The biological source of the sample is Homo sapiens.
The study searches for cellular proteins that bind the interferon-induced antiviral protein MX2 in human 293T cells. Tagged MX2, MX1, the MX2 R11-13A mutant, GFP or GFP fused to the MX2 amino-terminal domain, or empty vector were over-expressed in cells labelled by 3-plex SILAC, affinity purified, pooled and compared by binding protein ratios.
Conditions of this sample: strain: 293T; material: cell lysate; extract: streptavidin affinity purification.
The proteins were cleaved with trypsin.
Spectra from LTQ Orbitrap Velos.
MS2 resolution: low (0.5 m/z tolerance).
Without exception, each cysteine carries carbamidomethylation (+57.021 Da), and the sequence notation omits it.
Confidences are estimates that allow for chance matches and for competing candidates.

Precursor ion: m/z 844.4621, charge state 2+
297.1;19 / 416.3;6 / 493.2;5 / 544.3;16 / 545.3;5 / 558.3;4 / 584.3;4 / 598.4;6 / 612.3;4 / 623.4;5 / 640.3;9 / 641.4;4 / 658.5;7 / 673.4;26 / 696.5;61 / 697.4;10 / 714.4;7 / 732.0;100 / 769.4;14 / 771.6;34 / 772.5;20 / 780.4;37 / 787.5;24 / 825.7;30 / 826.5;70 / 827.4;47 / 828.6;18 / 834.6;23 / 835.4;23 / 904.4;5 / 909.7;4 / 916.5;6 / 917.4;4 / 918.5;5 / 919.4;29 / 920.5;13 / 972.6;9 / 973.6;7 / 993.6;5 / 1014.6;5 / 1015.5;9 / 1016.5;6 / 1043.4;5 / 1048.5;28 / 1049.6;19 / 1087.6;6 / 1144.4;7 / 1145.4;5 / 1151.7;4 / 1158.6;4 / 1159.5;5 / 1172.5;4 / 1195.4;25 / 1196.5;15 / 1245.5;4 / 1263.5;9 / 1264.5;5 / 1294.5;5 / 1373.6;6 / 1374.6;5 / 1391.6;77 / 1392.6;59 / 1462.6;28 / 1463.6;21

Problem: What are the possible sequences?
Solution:
* PQAPVFEFVEQLRK [99%]

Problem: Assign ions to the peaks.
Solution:
416.3 → y3
544.3 → y4
673.4 → y5
919.4 → y7
1048.5 → y8
1195.4 → y9
598.4 → y9^2
1391.6 → y11
696.5 → y11^2
1462.6 → y12
732.0 → y12^2
297.1 → b3
493.2 → b5
640.3 → b6
769.4 → b7
916.5 → b8
1015.5 → b9
1144.4 → b10
771.6 → b13^2
612.3 → a6
545.3 → y4 13C
641.4 → b6 13C
917.4 → b8 13C
920.5 → y7 13C
1016.5 → b9 13C
1049.6 → y8 13C
1145.4 → b10 13C
1196.5 → y9 13C
1392.6 → y11 13C
1463.6 → y12 13C

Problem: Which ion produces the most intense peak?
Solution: m/z 732.0 is identified as y12^2, representing the last 12 residues (APVFEFVEQLRK), charge 2+.